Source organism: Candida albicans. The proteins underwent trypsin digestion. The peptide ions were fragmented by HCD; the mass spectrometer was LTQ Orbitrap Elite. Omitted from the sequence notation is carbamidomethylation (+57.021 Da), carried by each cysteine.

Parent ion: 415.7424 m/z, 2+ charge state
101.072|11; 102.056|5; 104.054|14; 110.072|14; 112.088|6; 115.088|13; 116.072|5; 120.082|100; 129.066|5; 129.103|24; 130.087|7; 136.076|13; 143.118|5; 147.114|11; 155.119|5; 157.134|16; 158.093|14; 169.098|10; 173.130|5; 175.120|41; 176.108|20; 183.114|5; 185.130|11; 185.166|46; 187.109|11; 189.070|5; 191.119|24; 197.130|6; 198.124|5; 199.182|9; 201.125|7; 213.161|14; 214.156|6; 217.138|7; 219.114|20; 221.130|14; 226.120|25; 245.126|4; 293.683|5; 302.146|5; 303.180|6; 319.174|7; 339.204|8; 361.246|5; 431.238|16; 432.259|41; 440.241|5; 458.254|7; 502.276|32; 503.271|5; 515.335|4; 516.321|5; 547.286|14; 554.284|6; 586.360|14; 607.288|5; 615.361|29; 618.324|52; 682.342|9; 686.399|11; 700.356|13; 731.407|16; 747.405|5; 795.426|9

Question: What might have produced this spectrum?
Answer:
#1 VLADLGSR (prob. 99%)

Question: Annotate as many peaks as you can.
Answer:
y1 175.120
y3 319.174
y4 432.259
y5 547.286
y6 618.324
y7 731.407
b2 213.161
y1-NH3 158.093
y2-NH3 245.126
y3-NH3 302.146
a2 185.166
Imm-R-NH3 112.088
Probably co-isolated: IPQIIQNHQR (3+), giving y2 303.180, b3 339.204, y3 440.241, y4 554.284, y5 682.342, y6 795.426